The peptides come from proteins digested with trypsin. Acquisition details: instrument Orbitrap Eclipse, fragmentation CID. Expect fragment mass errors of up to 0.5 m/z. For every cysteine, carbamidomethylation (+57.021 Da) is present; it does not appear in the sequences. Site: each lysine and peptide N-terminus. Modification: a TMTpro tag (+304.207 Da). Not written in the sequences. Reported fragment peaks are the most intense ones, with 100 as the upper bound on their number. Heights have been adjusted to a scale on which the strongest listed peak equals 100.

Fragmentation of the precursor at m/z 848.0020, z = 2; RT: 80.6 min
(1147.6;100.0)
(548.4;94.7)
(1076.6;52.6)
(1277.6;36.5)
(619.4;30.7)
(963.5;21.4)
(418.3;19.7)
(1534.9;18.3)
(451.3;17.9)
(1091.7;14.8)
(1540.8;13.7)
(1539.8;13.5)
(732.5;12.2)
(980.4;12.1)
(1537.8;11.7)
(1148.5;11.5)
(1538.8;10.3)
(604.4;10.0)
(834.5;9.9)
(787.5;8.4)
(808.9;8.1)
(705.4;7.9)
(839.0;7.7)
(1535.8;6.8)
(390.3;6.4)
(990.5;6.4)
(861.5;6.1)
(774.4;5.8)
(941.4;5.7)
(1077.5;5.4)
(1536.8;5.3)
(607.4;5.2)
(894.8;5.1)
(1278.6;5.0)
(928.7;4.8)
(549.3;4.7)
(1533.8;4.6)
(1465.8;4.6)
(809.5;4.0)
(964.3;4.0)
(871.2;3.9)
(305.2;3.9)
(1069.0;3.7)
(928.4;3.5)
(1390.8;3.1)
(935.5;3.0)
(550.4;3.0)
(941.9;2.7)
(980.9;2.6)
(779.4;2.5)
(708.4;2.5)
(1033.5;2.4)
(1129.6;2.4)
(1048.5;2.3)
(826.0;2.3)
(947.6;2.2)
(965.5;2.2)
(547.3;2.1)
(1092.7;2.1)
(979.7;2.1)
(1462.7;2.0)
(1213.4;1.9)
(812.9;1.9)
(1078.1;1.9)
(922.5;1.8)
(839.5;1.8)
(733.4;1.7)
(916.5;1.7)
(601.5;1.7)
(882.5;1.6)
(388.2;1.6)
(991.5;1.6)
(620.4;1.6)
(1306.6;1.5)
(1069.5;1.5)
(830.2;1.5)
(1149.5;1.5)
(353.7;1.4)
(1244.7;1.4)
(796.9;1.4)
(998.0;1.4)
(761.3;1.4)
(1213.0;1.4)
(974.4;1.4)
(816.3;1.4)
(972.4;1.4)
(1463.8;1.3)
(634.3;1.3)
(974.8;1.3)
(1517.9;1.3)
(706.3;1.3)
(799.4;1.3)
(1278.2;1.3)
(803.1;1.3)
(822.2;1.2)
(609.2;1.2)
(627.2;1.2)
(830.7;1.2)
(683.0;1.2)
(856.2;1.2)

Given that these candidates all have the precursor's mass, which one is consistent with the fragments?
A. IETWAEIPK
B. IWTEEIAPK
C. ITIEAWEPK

IWTEEIAPK, labeled B. Matched b and y ions per candidate: 10 for A, 16 for B and 7 for C.

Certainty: 99%
Identified fragments:
ion	m/z
y1	451.3
y2	548.4
y3	619.4
y4	732.5
y5	861.5
y6	990.5
y7	1091.7
y8	1277.6
b1	418.3
b2	604.4
b3	705.4
b4	834.5
b5	963.5
b6	1076.6
b7	1147.6
b8	1244.7
b7-H2O	1129.6
a1	390.3
a5	935.5
parent-H2O 2+	839.0
y2 isotope	549.3
y3 isotope	620.4
b3 isotope	706.3
y4 isotope	733.4
b5 isotope	964.3
y6 isotope	991.5
b6 isotope	1077.5
y7 isotope	1092.7
b7 isotope	1148.5